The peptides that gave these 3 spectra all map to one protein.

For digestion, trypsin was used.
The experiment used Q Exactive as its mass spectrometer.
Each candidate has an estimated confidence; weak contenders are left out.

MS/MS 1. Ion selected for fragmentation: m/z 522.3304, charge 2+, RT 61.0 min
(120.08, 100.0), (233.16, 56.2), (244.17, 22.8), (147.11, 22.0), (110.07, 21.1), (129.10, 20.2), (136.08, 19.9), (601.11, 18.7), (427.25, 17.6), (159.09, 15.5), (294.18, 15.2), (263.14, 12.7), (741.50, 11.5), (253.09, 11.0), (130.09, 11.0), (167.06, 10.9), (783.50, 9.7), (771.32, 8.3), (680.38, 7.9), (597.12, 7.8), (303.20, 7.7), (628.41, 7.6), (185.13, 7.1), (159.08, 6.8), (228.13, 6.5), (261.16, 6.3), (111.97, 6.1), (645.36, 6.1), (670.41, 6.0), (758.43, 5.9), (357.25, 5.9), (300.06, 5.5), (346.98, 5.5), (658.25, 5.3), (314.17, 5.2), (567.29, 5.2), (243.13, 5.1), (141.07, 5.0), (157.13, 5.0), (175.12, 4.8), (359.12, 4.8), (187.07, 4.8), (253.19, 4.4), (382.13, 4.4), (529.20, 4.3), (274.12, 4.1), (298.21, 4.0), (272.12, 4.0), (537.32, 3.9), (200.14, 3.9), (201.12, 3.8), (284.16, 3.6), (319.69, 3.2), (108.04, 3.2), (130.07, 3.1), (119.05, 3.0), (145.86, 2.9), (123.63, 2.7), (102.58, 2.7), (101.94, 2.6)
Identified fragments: 147.11 y1 +K, 244.17 y2 +P, 357.25 y3 +L, 670.41 y6 +ALE, 783.50 y7 +L, 261.16 b2 +FI, 129.10 y1-H2O, 130.09 y1-NH3, 233.16 a2, 298.21 int(ILA), 314.17 int(ALE), 427.25 int(LALE), 120.08 Imm-F
Candidate: FILALELPK (95%)

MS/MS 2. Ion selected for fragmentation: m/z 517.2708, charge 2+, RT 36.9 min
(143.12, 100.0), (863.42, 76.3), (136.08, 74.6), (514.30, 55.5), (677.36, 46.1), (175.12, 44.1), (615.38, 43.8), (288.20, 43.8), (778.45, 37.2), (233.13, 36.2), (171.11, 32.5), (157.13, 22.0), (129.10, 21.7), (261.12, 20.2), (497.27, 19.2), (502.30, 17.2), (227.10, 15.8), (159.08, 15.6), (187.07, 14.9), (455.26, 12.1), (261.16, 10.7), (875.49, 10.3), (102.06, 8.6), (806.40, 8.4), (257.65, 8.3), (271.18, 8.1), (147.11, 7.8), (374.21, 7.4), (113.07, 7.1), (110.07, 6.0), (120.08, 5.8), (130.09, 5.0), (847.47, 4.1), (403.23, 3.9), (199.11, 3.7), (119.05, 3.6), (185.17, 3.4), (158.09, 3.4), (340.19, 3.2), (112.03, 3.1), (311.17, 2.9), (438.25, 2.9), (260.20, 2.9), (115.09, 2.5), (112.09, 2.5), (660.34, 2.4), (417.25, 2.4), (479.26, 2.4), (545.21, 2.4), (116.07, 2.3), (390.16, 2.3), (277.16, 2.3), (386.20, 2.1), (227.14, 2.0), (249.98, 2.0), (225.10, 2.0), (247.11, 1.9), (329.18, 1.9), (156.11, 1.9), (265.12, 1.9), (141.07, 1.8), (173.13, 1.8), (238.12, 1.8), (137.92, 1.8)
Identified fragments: 175.12 y1 +R, 288.20 y2 +I, 417.25 y3 +E, 514.30 y4 +P, 257.65 y4++, 677.36 y5 +Y, 806.40 y6 +E, 863.42 y7 +G, 171.11 b2 +GL, 158.09 y1-NH3, 271.18 y2-NH3, 497.27 y4-NH3, 660.34 y5-NH3, 143.12 a2, 187.07 int(GE), 199.11 int(PE-CO), 227.10 int(PE), 233.13 int(YP-CO), 261.12 int(YP), 340.19 int(PEI), 390.16 int(EYP), 102.06 Imm-E, 112.09 Imm-R-NH3, 136.08 Imm-Y
Candidate: GLGEYPEIR (99%)
Likely also present: GTPYLVVER, charge 2, m/z 517.29; its peaks: 159.08 b2, 403.23 y3, 502.30 y4, 615.38 y5, 778.45 y6, 875.49 y7

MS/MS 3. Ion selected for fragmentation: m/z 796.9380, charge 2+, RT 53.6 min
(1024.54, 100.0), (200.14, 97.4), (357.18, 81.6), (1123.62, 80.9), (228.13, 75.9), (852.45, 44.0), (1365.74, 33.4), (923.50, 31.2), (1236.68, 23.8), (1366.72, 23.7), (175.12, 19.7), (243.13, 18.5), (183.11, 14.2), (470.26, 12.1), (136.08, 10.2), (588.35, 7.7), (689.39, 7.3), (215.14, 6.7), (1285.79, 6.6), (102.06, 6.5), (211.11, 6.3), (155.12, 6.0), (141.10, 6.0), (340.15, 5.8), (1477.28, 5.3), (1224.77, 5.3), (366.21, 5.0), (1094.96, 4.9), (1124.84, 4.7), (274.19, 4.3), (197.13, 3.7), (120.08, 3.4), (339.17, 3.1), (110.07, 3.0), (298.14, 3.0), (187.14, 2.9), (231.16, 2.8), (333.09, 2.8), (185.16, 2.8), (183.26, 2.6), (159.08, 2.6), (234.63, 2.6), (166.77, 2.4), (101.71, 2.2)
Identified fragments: 175.12 y1 +R, 274.19 y2 +V, 588.35 y5 +SNI, 689.39 y6 +T, 852.45 y7 +Y, 923.50 y8 +A, 1024.54 y9 +T, 1123.62 y10 +V, 1236.68 y11 +I, 1365.74 y12 +E, 228.13 b2 +NI, 357.18 b3 +E, 470.26 b4 +I, 211.11 b2-NH3, 339.17 b3-H2O, 340.15 b3-NH3, 200.14 a2, 215.14 int(IE-CO), 243.13 int(IE), 102.06 Imm-E, 136.08 Imm-Y
Candidate: NIEIVTAYTSNIVR (99%)

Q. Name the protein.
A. Cobalt chelatase (cbiK, S5ZZG8, Treponema pedis).

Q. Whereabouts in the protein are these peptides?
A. NIEIVTAYTSNIVR (53-66), FILALELPK (132-140), GLGEYPEIR (245-253).

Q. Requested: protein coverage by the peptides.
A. 32 of 271 amino acid residues (12%).